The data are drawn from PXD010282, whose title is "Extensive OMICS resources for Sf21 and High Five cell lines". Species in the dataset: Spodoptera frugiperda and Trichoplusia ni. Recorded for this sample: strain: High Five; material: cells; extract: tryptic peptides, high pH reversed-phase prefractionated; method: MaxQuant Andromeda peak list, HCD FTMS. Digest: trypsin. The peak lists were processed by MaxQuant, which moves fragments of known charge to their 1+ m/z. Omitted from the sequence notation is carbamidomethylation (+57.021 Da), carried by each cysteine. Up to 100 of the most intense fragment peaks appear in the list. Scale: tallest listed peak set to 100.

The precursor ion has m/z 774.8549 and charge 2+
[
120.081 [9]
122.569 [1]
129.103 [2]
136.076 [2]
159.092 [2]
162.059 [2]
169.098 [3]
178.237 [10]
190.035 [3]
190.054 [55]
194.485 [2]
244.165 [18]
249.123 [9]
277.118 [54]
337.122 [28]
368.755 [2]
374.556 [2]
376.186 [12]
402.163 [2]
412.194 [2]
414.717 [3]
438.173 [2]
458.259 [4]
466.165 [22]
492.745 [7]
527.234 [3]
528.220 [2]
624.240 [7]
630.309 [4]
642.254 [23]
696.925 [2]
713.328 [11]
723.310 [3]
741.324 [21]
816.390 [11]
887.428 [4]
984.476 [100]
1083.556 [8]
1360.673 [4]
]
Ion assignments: 120.081 (imm(F)), 129.103 (y1-H2O), 159.092 (imm(W)), 162.059 (a1), 169.098 (int(PA)), 190.054 (b1), 244.165 (y2), 249.123 (int(FE-CO)), 277.118 (int(FE)), 337.122 (b2), 376.186 (int(FEV)), 402.163 (b3-CH4SO), 438.173 (a3), 458.259 (y4), 466.165 (b3), 492.745 (y9++), 630.309 (y6), 642.254 (int(PAWGDD)), 816.390 (y7), 887.428 (y8), 984.476 (y9), 1083.556 (y10)
Proposed peptides:
  (ac)-M(ox)FEVPAWGDDVPK 99%
PTMs: acetylation on the N-terminus and oxidation on M1; Error: -0.9 ppm; Matched intensity: 83%; Cleavages seen: 9 of 12; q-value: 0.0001; Protein match: Ribosomal RNA-processing protein 8 (LOC113506594, A0A7E5WWL4); Position in protein: 1-13; Protein's organism: Trichoplusia ni; Neutral mass: 1547.695 Da; Stretches of unproven order: G8-D9, D10-V11, P12-K13